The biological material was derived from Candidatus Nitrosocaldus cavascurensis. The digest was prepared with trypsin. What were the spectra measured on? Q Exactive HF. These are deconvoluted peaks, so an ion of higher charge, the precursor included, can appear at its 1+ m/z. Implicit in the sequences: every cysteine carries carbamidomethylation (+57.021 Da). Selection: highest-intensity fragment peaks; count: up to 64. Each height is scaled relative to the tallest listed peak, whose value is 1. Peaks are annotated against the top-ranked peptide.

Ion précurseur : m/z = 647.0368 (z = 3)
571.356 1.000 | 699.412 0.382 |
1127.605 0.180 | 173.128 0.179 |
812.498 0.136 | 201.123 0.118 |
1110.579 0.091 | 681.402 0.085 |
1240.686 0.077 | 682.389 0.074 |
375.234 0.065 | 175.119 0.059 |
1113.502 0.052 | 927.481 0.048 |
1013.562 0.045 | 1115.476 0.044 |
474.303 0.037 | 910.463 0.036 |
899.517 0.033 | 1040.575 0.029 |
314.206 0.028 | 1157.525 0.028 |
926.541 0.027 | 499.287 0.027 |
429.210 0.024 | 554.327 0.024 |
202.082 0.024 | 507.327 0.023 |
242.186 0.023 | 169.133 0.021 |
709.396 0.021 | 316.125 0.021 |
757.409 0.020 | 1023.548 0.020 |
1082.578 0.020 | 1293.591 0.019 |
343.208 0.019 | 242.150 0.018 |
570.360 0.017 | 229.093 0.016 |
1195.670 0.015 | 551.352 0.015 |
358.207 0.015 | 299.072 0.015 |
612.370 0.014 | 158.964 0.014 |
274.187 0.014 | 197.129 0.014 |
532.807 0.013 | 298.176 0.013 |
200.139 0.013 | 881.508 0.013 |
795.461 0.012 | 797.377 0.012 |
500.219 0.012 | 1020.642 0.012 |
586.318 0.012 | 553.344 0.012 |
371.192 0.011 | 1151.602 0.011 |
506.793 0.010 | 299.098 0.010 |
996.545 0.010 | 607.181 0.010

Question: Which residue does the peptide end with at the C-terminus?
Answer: R, that is, arginine.

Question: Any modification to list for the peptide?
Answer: The answer is no.

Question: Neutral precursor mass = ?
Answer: From (m/z − 1.00728) × 3 we get 1938.089 Da.

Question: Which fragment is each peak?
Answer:
mz,ion
175.12,y1+ +R
274.19,y2+ +V
375.23,y3+ +T
474.30,y4+ +V
571.36,y5+ +P
926.54,y8+ +NLQ
1040.58,y9+ +N
201.12,b2+ +SI
314.21,b3+ +L
570.36,b5+ +KQ
899.52,b8+ +ELS
1013.56,b9+ +N
1127.61,b10+ +N
1240.69,b11+ +L
358.21,y3-NH3+
554.33,y5-NH3+
1023.55,y9-NH3+
795.46,b7-NH3+
881.51,b8-H2O+
1110.58,b10-NH3+
173.13,a2+
169.13,internal PV-CO
197.13,internal PV
202.08,internal SN
229.09,internal NN
242.15,internal LQ
242.19,internal LK
298.18,internal PVT
316.13,internal SNN
371.19,internal QEL
429.21,internal LSNN
499.29,internal LKQE

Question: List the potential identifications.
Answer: {"SILKQELSNNLQPVTVR": 0.98}

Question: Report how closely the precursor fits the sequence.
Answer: Referenced to the computed m/z of 647.0372, the error is -0.6 ppm.

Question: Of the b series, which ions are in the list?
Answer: b2, b3, b5, b8, b9, b10 and b11.

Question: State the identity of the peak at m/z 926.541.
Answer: The signal at m/z 926.541 corresponds to y8+, namely the last 8 residues (NLQPVTVR), charge 1+.

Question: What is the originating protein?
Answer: Uncharacterized protein (NCAV_1181, A0A2K5ARR9), residues 296 to 312.